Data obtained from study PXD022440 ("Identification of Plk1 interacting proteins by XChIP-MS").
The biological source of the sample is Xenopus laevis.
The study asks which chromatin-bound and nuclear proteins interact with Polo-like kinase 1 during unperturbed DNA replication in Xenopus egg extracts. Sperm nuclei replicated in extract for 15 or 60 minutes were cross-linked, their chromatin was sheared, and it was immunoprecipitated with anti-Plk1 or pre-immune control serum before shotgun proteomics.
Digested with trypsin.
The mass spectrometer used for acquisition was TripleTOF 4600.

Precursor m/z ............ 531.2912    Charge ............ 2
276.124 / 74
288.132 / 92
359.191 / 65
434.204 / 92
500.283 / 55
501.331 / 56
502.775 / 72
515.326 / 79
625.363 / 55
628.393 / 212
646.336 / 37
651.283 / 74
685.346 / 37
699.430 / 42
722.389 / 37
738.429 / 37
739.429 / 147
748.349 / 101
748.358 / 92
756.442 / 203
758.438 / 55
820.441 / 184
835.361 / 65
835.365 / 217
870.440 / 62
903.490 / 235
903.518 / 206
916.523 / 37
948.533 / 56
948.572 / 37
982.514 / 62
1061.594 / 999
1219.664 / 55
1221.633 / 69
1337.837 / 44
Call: GTFQIRPDK
Posterior probability: 0.99
Mods: none | Formula: C47H76N14O14 | Calculated monoisotopic mass: 1060.5665 Da | Share of listed intensity explained: 19% | Cleavages seen: 5 of 8 | Neutral mass: 1060.568 Da
Fragment ions: 903.518: y7; 756.442: y6; 288.132: b3-H2O; 434.204: b4; 502.775: y8++; 359.191: y3; 738.429: y6-H2O